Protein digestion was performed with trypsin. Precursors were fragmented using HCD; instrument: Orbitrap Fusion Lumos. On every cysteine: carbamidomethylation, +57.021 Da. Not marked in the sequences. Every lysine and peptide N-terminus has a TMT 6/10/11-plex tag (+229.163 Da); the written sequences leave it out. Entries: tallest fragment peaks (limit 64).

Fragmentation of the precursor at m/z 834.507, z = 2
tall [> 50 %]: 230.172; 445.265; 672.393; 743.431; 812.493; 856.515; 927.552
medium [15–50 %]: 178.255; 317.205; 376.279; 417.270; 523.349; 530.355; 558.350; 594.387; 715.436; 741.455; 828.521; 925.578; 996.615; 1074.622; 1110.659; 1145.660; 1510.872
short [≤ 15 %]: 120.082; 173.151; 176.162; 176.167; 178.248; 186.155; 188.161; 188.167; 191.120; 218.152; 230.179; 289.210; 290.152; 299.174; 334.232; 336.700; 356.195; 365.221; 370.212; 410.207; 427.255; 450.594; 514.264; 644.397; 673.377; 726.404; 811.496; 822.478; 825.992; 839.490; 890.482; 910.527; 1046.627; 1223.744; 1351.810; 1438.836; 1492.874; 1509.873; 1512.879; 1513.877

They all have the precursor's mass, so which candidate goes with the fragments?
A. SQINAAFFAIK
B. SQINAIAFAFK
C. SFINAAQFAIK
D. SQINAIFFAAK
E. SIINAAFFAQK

SQINAIAFAFK, candidate B.

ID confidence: 0.99
Labelled peaks:
mz,ion
120.082,imm F
230.172,whole tag
289.210,a1+
290.152,int(AFA)
299.174,int(INA)
317.205,b1+
356.195,int(QIN)
370.212,int(NAIA)
376.279,y1+
417.270,a2+
427.255,b2-H2O+
445.265,b2+
523.349,y2+
530.355,a3+
558.350,b3+
594.387,y3+
644.397,a4+
672.393,b4+
715.436,a5+
726.404,b5-NH3+
741.455,y4+
743.431,b5+
812.493,y5+
825.992,precursor-NH3++
828.521,a6+
839.490,b6-NH3+
856.515,b6+
910.527,b7-NH3+
925.578,y6+
927.552,b7+
996.615,y7+
1046.627,a8+
1074.622,b8+
1110.659,y8+
1145.660,b9+
1223.744,y9+
1351.810,y10+